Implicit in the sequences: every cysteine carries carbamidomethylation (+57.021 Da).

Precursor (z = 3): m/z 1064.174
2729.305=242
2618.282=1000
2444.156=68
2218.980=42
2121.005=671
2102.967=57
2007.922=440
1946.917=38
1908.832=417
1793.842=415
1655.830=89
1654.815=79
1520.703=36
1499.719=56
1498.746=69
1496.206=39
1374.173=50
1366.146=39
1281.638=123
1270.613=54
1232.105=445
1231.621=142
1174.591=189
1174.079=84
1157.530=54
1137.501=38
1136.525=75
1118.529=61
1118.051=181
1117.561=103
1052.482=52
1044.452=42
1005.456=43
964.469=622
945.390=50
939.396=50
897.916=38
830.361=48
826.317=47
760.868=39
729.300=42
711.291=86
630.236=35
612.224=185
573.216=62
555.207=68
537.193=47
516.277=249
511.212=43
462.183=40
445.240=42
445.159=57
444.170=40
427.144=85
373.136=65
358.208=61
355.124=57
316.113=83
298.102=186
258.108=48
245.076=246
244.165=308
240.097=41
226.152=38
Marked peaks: y2 +PK = 244.165, y3 +N = 358.208, y4 +S = 445.240, y5 +A = 516.277, y9 = 964.469, y11 +GN[+0.9840] = 1136.525, y14²⁺ +RVE = 760.868, y17 +TGD = 1793.842, y18 +D = 1908.832, y19 +V = 2007.922, y20 +L = 2121.005, y21²⁺ +L = 1117.561, y22²⁺ +L = 1174.079, y23²⁺ +D = 1231.621, y25 +GV = 2618.282, b3 +EAD = 316.113, b4 +E = 445.159, b5 +Q = 573.216, b6 +G = 630.236, b7 +V = 729.300, b14 = 1498.746, y11-H2O = 1118.529, y20-H2O = 2102.967, y23-H2O = 2444.156, y26-NH3 = 2729.305, b3-H2O = 298.102, b4-H2O = 427.144, b5-H2O = 555.207, b6-H2O = 612.224, b7-H2O = 711.291, b8-H2O = 826.317, b9-H2O = 939.396, b10-H2O = 1052.482, internal EQ-H2O = 240.097, internal DE = 245.076, internal EQ = 258.108, internal DEQ-H2O = 355.124, internal DEQ = 373.136, internal ADEQ = 444.170, y22²⁺ 13C = 1174.591
Peptide: EADEQGVDLLLVDTGDRVEGN[+0.9840]GLYDASNPK
ID confidence: 98%
Mods: deamidation on N21; Elemental formula: C134H212N36O54; Calculated mass: 3189.4950 Da; Intensity explained: 80%; Cleavages seen: 19 of 29; Neutral mass: 3189.500 Da; Stretches of unproven order: E1-D3, G15-D16, R17-E19, G20-N21, G22-D25, P29-K30

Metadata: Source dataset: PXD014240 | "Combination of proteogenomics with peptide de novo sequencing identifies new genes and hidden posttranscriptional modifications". Species sampled: Sordaria macrospora. Sample conditions: strain: R19027 (wild type); genotype: wild type; genome: PRJNA391581; material: mycelium; time: 7 days; medium: BMM liquid medium; method: trypsin digestion, pH 8. Digested with trypsin.